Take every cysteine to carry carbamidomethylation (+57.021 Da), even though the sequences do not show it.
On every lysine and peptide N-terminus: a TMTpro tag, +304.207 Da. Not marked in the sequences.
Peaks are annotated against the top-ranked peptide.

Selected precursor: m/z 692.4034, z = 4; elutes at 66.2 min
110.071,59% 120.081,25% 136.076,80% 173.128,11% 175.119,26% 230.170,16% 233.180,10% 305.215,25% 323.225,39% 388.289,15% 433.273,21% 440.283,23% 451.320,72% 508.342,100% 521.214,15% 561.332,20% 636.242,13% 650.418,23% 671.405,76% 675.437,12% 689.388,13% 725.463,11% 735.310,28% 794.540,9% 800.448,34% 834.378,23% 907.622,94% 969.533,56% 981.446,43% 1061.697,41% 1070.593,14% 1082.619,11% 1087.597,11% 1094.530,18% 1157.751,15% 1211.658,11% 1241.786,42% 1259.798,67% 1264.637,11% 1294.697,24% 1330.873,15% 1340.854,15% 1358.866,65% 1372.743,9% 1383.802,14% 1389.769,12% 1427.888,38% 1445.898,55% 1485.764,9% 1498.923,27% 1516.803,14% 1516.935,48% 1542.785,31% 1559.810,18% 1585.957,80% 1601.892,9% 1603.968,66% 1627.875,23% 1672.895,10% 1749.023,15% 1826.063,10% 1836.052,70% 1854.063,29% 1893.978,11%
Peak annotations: 451.32 y1, 508.34 y2, 671.41 y3, 800.45 y4, 794.54 b2, 907.62 b3, 1061.70 b5, 1259.80 b7, 1358.87 b8, 1445.90 b9, 1516.94 b10, 1603.97 b11, 1854.06 b13, 1241.79 b7-H2O, 1340.85 b8-H2O, 1427.89 b9-H2O, 1498.92 b10-H2O, 1585.96 b11-H2O, 1749.02 b12-H2O, 1836.05 b13-H2O, 1330.87 a8, 1826.06 a13, 1383.80 parent²⁺, 136.08 imm(Y), 305.22 cleaved tag
ID: GKLPGPTVSASYSLEYGK
Chance of being right: 99%
Runners-up: none found
Chemical formula: C108[13C]21H207N23[15N]6O36
Calculated monoisotopic mass: 2765.5785 Da
Share of listed intensity explained: 61%
Cleavages seen: 13 of 17
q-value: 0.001
Precursor neutral mass: 2765.584 Da

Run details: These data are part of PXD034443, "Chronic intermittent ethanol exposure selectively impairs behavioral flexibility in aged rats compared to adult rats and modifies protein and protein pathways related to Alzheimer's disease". The origin of the sample is Rattus norvegicus. Sample conditions: material: hippocampus; time: aged (70 weeks old at start); tmt mix: ethanol gavage and water gavage rats; fraction: 16. The proteins were cleaved with trypsin. Mass spectrometer: Q Exactive HF.